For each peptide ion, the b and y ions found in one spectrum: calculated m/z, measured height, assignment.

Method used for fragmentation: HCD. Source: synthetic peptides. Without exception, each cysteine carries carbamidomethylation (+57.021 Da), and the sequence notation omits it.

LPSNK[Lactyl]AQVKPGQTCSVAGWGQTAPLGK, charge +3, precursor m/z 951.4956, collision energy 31
147.113 7 y1
204.134 25 y2
211.144 15 b2
298.176 9 b3
306.671 1 b5 2+
317.218 6 y3
342.190 1 b6 2+
412.219 7 b4
414.271 100 y4
479.261 1 y9 2+
485.308 17 y5
543.291 3 y11 2+
586.356 10 y6
612.335 12 b5
636.341 1 y13 2+
660.867 1 b12 2+
683.372 8 b6
711.391 2 b13 2+
714.414 8 y7
766.880 1 y15 2+
771.436 24 y8
791.406 1 b14 2+
811.431 12 b7
910.499 13 b8
948.486 3 b18 2+
957.515 11 y9
971.994 6 y19 2+
1014.537 27 y10
1038.594 4 b9
1070.036 2 b20 2+
1085.574 29 y11
1121.076 1 y22 2+
1184.642 4 y12
1192.668 1 b11
1220.108 1 b23 2+
1271.674 5 y13
1278.155 1 y24 2+
1320.727 1 b12
1370.198 1 y26 2+
1421.775 1 b13
1431.705 1 y14
1581.805 1 b14
1660.811 1 y16
1895.964 1 b18

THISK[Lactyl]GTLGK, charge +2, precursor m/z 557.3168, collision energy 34
147.113 22 y1
204.134 25 y2
239.114 100 b2
317.218 13 y3
352.198 32 b3
418.266 4 y4
439.230 4 b4
475.287 14 y5
506.793 27 y9 2+
639.346 4 b5
675.404 8 y6
696.367 2 b6
762.436 63 y7
797.415 8 b7
875.520 76 y8
910.499 2 b8

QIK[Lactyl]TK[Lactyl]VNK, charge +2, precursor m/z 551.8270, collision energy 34
147.113 39 y1
242.150 21 b2
261.156 65 y2
360.224 33 y3
431.256 12 y6 2+
442.266 7 b3
487.798 2 y7 2+
543.314 75 b4
560.340 39 y4
661.388 100 y5
861.504 86 y6
956.541 3 b7
974.588 8 y7

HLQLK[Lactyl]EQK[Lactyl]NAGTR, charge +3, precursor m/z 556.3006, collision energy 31
138.587 1 y2 2+
175.119 16 y1
190.108 1 b3 2+
202.616 1 y4 2+
251.150 34 b2
259.638 2 y5 2+
276.167 6 y2
333.188 42 y3
346.708 13 b5 2+
359.696 7 y6 2+
379.209 27 b3
404.225 46 y4
411.229 4 b6 2+
423.725 3 y7 2+
475.259 3 b7 2+
488.246 1 y8 2+
492.293 37 b4
518.268 100 y5
575.317 9 b8 2+
588.304 2 y9 2+
632.338 1 b9 2+
644.846 1 y10 2+
667.857 4 b10 2+
692.409 29 b5
696.367 1 b11 2+
718.384 49 y6
746.891 1 b12 2+
821.452 19 b6
846.443 24 y7
949.510 21 b7
975.485 19 y8
1149.626 1 b8
1175.601 1 y9
1263.669 1 b9
1288.686 1 y10

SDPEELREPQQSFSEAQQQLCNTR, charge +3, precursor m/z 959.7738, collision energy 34
175.119 60 y1
203.066 12 b2
276.167 17 y2
390.210 36 y3
550.240 83 y4
558.204 10 b5
663.324 73 y5
698.821 12 b12 2+
772.355 9 b13 2+
791.383 100 y6
827.389 21 b7
919.441 96 y7
956.432 34 b8
961.445 8 y16 2+
1047.500 81 y8
1104.016 17 y18 2+
1118.537 79 y9
1160.559 18 y19 2+
1181.543 27 b10
1225.080 11 y20 2+
1247.580 37 y10
1309.602 19 b11
1334.612 66 y11
1338.128 17 y22 2+
1396.634 15 b12
1481.680 18 y12
1568.712 19 y13

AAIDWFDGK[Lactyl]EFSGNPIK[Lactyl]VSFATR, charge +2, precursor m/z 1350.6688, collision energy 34
143.081 5 b2
175.119 20 y1
256.166 7 b3
347.204 11 y3
371.193 18 b4
494.272 18 y4
557.272 13 b5
581.304 100 y5
680.373 49 y6
704.340 6 b6
880.489 37 y7
1090.625 80 y9
1204.668 9 y10
1261.690 32 y11
1348.722 46 y12
1495.790 43 y13
1624.833 37 y14
1824.949 6 y15
1881.970 12 y16
1996.997 9 y17

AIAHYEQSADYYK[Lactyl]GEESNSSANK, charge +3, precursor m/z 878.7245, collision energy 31
131.081 1 y2 2+
147.113 9 y1
185.128 3 b2
256.166 1 b3
261.156 19 y2
332.193 11 y3
343.169 1 b6 2+
393.224 13 b4
407.198 1 b7 2+
418.691 1 y8 2+
419.225 14 y4
450.714 2 b8 2+
486.233 3 b9 2+
506.257 18 y5
511.723 1 y10 2+
543.746 11 b10 2+
556.288 15 b5
611.781 12 y11 2+
620.300 8 y6
625.278 1 b11 2+
685.330 10 b6
693.313 3 y12 2+
706.810 1 b12 2+
707.332 24 y7
774.844 1 y13 2+
806.868 1 b13 2+
813.389 17 b7
835.378 1 b14 2+
836.374 19 y8
900.421 8 b8
911.392 1 y16 2+
964.421 1 b16 2+
965.417 15 y9
971.458 10 b9
1022.439 100 y10
1086.485 50 b10
1187.509 1 b21 2+
1222.555 26 y11
1249.548 32 b11
1385.618 10 y12
1412.612 19 b12
1548.681 1 y13
1612.728 5 b13
1663.708 1 y14
1798.792 1 b15

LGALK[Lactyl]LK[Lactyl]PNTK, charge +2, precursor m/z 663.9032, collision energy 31
147.113 8 y1
171.113 25 b2
242.150 46 b3
248.160 7 y2
355.234 11 b4
362.203 7 y3
459.256 100 y4
486.790 6 y7 2+
543.332 9 y8 2+
555.350 13 b5
659.372 33 y5
668.434 7 b6
772.456 43 y6
868.550 4 b7
965.603 1 b8
972.572 29 y7
1079.646 1 b9
1085.656 6 y8
1156.694 2 y9
1213.715 4 y10

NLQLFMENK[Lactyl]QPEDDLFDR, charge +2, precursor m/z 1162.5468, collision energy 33
175.119 42 y1
228.134 19 b2
290.146 6 y2
356.193 46 b3
469.277 17 b4
550.298 27 y4
665.325 22 y5
780.352 9 y6
876.428 9 b7
1006.448 100 y8
1134.506 17 y9
1334.622 15 y10
1448.665 18 y11
1577.708 21 y12
1708.748 20 y13
1855.817 14 y14

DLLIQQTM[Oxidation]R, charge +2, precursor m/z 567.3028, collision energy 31
175.119 71 y1
229.118 100 b2
340.163 7 y5 2+
342.202 50 b3
396.705 2 y6 2+
423.202 9 y3
551.261 17 y4
583.345 8 b5
679.319 52 y5
792.403 38 y6
905.487 7 y7
959.487 1 b8

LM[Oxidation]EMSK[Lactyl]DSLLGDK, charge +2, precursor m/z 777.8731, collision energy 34
147.113 51 y1
261.127 41 b2
319.161 46 y3
390.169 73 b3
432.245 71 y4
632.361 56 y6
747.388 71 y7
947.504 24 y8
1034.536 100 y9
1165.577 65 y10
1294.620 92 y11

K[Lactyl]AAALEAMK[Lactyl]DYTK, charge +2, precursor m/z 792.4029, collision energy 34
147.113 100 y1
248.160 11 y2
272.160 41 b2
343.198 74 b3
411.224 17 y3
414.235 16 b4
526.251 10 y4
692.345 25 y12 2+
857.407 11 y6
928.444 22 y7
1057.487 26 y8
1170.571 22 y9
1312.645 22 y11
1437.693 15 b12

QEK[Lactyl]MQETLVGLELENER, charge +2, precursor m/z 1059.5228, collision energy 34
175.119 74 y1
258.108 23 b2
418.204 19 y3
458.225 47 b3
660.331 28 y5
789.374 22 y6
902.458 14 y7
959.479 100 y8
995.494 17 y16 2+
1058.548 52 y9
1060.498 17 b8
1171.632 51 y10
1272.679 48 y11
1401.722 32 y12
1529.781 28 y13
1660.821 22 y14

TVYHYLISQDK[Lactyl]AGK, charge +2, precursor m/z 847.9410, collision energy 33
147.113 29 y1
201.123 34 b2
204.134 39 y2
275.171 33 y3
475.287 34 y4
501.246 49 b4
590.314 19 y5
664.309 50 b5
666.351 46 y11 2+
718.373 12 y6
747.883 15 y12 2+
777.393 35 b6
805.405 99 y7
890.477 26 b7
918.489 60 y8
1031.573 100 y9
1194.636 92 y10
1220.595 15 b10
1331.695 26 y11
1491.748 6 b12
1494.759 11 y12